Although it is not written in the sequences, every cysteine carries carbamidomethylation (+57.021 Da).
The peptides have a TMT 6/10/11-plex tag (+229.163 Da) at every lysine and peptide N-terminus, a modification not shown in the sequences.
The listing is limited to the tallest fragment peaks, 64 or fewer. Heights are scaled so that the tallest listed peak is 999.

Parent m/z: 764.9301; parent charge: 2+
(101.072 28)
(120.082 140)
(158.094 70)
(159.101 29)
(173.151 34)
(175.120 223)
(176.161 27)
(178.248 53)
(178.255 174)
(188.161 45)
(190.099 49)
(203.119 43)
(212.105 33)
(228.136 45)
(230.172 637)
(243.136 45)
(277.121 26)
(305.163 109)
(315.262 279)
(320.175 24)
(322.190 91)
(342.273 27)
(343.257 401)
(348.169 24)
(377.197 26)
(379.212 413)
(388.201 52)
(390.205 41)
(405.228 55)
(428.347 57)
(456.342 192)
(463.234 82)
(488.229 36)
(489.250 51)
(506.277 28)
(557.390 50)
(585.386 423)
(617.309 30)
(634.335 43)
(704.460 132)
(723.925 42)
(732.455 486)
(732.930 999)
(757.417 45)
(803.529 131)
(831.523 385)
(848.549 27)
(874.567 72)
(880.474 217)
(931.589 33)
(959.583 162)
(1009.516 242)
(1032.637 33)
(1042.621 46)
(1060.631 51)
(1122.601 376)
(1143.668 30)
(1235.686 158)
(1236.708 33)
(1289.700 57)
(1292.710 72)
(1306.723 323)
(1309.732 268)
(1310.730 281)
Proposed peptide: LIEFVQTM(+15.99)FR, near certain
Modified residues: oxidation on M8; Calculated mass: 1527.8322 Da; Mass error: +8.8 ppm; Intensity explained: 69%; Bonds covered: 9 of 9; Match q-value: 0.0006; Observed mass: 1527.846 Da; Residues whose order the peaks leave open: none
Ion assignments:
(101.072 28) [imm(Q)]
(120.082 140) [imm(F)]
(158.094 70) [y1-NH3]
(159.101 29) [?]
(173.151 34) [?]
(175.120 223) [y1]
(176.161 27) [?]
(178.248 53) [?]
(178.255 174) [?]
(188.161 45) [?]
(190.099 49) [?]
(203.119 43) [?]
(212.105 33) [?]
(228.136 45) [?]
(230.172 637) [tag ion]
(243.136 45) [?]
(277.121 26) [?]
(305.163 109) [y2-NH3]
(315.262 279) [a1]
(320.175 24) [?]
(322.190 91) [y2]
(342.273 27) [?]
(343.257 401) [b1]
(348.169 24) [?]
(377.197 26) [?]
(379.212 413) [?]
(388.201 52) [?]
(390.205 41) [int(IEF)]
(405.228 55) [y3-CH4SO]
(428.347 57) [a2]
(456.342 192) [b2]
(463.234 82) [?]
(488.229 36) [?]
(489.250 51) [?]
(506.277 28) [y4-CH4SO]
(557.390 50) [a3]
(585.386 423) [b3]
(617.309 30) [?]
(634.335 43) [y5-CH4SO]
(704.460 132) [a4]
(723.925 42) [?]
(732.455 486) [b4]
(732.930 999) [precursor-CH4SO++]
(757.417 45) [?]
(803.529 131) [a5]
(831.523 385) [b5]
(848.549 27) [?]
(874.567 72) [?]
(880.474 217) [y7-CH4SO]
(931.589 33) [a6]
(959.583 162) [b6]
(1009.516 242) [y8-CH4SO]
(1032.637 33) [a7]
(1042.621 46) [b7-H2O]
(1060.631 51) [b7]
(1122.601 376) [y9-CH4SO]
(1143.668 30) [b8-CH4SO]
(1235.686 158) [?]
(1236.708 33) [?]
(1289.700 57) [?]
(1292.710 72) [?]
(1306.723 323) [?]
(1309.732 268) [?]
(1310.730 281) [?]

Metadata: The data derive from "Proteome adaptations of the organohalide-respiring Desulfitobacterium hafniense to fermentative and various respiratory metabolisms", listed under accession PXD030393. The sample analysed here came from Desulfitobacterium hafniense DCB-2. Recorded for this sample: strain: DCB-2; material: cells; extract: OFF-Gel peptide fraction; fraction: 07. Proteolysis was carried out with trypsin. Spectra were acquired by HCD fragmentation; the instrument was Orbitrap Fusion Lumos.